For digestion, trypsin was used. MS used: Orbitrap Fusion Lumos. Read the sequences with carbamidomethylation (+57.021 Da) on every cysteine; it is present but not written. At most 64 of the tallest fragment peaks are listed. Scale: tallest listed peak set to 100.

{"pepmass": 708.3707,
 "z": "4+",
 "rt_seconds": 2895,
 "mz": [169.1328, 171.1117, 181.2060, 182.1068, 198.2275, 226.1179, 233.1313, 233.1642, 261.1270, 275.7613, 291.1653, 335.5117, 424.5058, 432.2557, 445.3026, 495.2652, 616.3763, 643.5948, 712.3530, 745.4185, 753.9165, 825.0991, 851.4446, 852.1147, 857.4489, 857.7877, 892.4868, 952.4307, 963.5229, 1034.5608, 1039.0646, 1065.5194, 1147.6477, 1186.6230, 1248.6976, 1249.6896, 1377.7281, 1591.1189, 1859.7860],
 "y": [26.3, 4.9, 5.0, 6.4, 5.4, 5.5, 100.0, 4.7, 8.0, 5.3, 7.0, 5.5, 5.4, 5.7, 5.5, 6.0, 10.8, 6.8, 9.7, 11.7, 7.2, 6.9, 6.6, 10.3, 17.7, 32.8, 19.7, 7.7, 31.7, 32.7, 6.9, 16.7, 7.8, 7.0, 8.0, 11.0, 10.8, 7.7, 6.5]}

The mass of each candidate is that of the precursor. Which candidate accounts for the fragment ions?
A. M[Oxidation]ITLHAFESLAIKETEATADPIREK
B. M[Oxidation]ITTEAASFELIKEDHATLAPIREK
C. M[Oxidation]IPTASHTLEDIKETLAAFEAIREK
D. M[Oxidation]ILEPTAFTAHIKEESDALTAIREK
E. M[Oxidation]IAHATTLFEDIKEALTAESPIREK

Answer C: M[Oxidation]IPTASHTLEDIKETLAAFEAIREK.

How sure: 99%
Explained peaks: a2 at 233.1313, b2 at 261.1270, y3 at 432.2557, y5 at 616.3763, y6 at 745.4185, y22+++ at 825.0991, y23+++ at 857.4489, y23+++ isotope at 857.7877, y7 at 892.4868, y8 at 963.5229, y9 at 1034.5608, y18++ at 1039.0646, y10 at 1147.6477, y21++ at 1186.6230, y11 at 1248.6976, y12 at 1377.7281